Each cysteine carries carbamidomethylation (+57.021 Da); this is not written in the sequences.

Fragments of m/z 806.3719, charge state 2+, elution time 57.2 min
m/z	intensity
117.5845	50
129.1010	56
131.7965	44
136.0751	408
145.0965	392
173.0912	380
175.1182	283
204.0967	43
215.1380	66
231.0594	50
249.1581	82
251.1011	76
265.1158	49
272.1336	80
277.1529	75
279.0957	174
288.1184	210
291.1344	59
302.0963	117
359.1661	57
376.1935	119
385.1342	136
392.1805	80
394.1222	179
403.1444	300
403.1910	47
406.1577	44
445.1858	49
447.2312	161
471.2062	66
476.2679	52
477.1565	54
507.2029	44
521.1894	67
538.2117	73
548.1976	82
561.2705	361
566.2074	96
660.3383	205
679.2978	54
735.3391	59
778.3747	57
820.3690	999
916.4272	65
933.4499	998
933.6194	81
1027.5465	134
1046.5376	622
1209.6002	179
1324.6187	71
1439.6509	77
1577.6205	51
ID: TADDYLLCVNASNR (confidence 0.99)
PTMs: only the fixed ones
Molecular formula: C66H106N20O25S
Share of listed intensity explained: 87%
Cleavages seen: 11 of 13
Assigned peaks: [(175.1182, "y1"), (376.1935, "y3"), (447.2312, "y4"), (561.2705, "y5"), (660.3383, "y6"), (820.3690, "y7"), (933.4499, "y8"), (1046.5376, "y9"), (1209.6002, "y10"), (1324.6187, "y11"), (1439.6509, "y12"), (173.0912, "b2"), (288.1184, "b3"), (403.1444, "b4"), (566.2074, "b5"), (679.2978, "b6"), (272.1336, "y2-NH3"), (359.1661, "y3-NH3"), (916.4272, "y8-NH3"), (385.1342, "b4-H2O"), (548.1976, "b5-H2O"), (145.0965, "a2"), (538.2117, "a5"), (231.0594, "int. DD"), (249.1581, "int. YL-CO"), (251.1011, "int. DY-CO"), (277.1529, "int. YL"), (279.0957, "int. DY"), (302.0963, "int. ADD"), (392.1805, "int. DYL"), (394.1222, "int. DDY"), (445.1858, "int. CVNA"), (507.2029, "int. DDYL"), (136.0751, "immonium Y")]

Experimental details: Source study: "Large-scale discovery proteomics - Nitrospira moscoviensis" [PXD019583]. Species of origin: Nitrospira moscoviensis. Recorded for this sample: run type: fraction series; strain: M-1; genome: NZ_CP011801.1; material: cells; medium: NOB mineral salts medium with nitrite; setting: membrane bioreactor, steady state; extract: soluble protein fraction, high pH reversed-phase fractionated; fraction: high pH fraction 3. The peptides come from proteins digested with trypsin. Spectra were acquired on Q Exactive.